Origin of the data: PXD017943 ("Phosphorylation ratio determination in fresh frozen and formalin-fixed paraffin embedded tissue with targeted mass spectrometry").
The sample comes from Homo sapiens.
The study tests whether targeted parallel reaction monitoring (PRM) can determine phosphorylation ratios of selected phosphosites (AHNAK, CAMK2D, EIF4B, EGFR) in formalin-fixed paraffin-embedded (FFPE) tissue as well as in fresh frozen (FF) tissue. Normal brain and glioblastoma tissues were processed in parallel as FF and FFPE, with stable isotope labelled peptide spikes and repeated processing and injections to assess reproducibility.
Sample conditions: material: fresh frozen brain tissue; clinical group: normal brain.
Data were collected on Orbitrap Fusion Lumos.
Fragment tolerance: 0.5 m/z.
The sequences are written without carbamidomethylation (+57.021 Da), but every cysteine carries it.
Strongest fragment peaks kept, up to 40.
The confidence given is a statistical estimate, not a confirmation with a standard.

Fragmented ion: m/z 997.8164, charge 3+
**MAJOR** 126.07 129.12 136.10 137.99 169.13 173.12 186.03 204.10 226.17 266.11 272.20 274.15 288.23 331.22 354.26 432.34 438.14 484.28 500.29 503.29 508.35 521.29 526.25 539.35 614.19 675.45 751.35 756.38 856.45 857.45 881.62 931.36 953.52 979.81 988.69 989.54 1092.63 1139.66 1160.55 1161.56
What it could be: unassigned